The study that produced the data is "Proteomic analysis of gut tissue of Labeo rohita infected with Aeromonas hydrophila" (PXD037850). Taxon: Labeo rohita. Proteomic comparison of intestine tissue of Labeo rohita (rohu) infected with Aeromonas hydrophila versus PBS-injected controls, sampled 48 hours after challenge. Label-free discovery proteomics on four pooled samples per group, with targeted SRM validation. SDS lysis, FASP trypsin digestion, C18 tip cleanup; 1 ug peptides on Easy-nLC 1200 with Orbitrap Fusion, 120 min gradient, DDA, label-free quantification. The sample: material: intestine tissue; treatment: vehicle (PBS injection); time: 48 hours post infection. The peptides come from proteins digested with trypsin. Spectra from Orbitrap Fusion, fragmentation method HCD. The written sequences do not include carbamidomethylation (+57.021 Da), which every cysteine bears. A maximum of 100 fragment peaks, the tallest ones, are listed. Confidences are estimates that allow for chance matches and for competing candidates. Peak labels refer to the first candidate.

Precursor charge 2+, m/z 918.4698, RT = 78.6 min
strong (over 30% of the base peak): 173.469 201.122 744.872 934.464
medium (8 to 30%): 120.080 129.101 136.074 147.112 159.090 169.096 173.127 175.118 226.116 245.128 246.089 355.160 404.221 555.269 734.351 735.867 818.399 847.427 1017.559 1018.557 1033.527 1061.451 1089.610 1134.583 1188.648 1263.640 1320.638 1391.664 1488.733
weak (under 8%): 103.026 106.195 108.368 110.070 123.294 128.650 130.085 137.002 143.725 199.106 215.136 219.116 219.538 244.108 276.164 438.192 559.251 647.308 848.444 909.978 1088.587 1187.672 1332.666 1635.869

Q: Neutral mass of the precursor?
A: 1834.925 Da, found by subtracting 1.00728 from the m/z and multiplying the difference by 2.

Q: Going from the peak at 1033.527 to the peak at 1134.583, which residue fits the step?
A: Subtraction gives 101.056, which matches the residue mass of threonine (T) (101.048).

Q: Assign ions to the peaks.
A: 744.872 -> y15++ | 201.122 -> b2 | 934.464 -> y9 | 1488.733 -> y15 | 173.127 -> a2 | 734.351 -> y7 | 120.080 -> immonium F | 818.399 -> y16++ | 1320.638 -> y13 | 1134.583 -> y11 | 1033.527 -> y10 | 355.160 -> internal-PAGE | 169.096 -> internal-PA | 1391.664 -> y14 | 245.128 -> internal-FP | 847.427 -> y8 | 555.269 -> internal-PAGETV | 226.116 -> internal-PAG | 159.090 -> immonium W | 1263.640 -> y12 | 404.221 -> y4 | 735.867 -> y15-H2O++ | 175.118 -> y1 | 276.164 -> y2 | 244.108 -> internal-GW | 647.308 -> y6

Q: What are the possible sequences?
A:
#1 TVFPAGETVSISGWGATR (confidence 0.99)